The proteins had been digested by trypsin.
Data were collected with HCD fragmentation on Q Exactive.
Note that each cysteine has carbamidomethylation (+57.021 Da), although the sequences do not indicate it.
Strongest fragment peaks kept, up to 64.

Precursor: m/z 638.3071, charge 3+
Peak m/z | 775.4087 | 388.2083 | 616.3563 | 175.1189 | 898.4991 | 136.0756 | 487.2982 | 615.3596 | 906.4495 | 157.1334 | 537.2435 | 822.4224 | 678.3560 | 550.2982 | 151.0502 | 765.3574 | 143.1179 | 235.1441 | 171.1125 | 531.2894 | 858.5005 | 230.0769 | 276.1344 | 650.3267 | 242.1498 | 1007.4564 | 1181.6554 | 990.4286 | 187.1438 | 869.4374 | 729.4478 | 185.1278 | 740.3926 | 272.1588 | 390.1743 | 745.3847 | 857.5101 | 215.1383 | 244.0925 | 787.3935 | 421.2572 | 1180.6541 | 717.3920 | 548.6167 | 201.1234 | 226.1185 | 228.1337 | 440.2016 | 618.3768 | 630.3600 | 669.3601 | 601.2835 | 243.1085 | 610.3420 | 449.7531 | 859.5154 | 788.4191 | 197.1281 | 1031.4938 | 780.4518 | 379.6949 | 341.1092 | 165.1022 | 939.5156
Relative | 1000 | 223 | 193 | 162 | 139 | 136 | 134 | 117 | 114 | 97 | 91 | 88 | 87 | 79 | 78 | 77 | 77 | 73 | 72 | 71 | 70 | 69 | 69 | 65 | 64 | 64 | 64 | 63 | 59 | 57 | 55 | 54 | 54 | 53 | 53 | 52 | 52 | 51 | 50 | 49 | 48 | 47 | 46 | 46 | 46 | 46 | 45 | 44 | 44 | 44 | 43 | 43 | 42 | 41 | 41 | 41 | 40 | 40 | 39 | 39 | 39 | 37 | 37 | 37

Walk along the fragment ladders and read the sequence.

With a charge of 3+, the precursor at m/z 638.3071 amounts to 1911.899 Da as a neutral molecule.

For the y series, read from the C-terminus and start from water plus a proton (19.018):
y1 175.1189: +156.1011 = R
y3 421.2572: +246.1383 = maybe F + V; order not shown
y4 550.2982: +129.0410 = E
y5 678.3560: +128.0578 = Q
y6 775.4087: +97.0527 = P
y7 906.4495: +131.0408 = M
Subtracting the last y ion from MH+: 1006.46 = an unresolved gap

b series, read from the N-terminus, starting from a proton (1.007):
b2 276.1344: +275.1271 = maybe F + Q, or K + M(+15.99); order not shown
b3 390.1743: +114.0399 = N
b4 537.2435: +147.0692 = F
b5 650.3267: +113.0832 = L/I
b6 765.3574: +115.0307 = D
b8 1007.4564: +242.0990 = maybe N + Q; order not shown

Together the steps give (275.1271 Da)NFLD(242.0990 Da)MPQE(246.1383 Da)R, with each open stretch written as its mass. I and L are not distinguished.

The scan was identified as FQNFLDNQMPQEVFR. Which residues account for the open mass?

Gap 275.1271 -> FQ (275.127)
Gap 242.0990 -> NQ (242.102)
Gap 246.1383 -> VF (246.137)
The peptide's calculated mass is 1911.894 Da.

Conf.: 0.99
Assigned peaks: {"175.1189": "y1", "226.1185": "int(PQ)", "230.0769": "int(DN)", "243.1085": "int(QN)", "276.1344": "b2", "379.6949": "y6-NH3++", "388.2083": "y6++", "390.1743": "b3", "421.2572": "y3", "537.2435": "b4", "550.2982": "y4", "650.3267": "b5", "678.3560": "y5", "765.3574": "b6", "775.4087": "y6", "906.4495": "y7", "990.4286": "b8-NH3", "1007.4564": "b8"}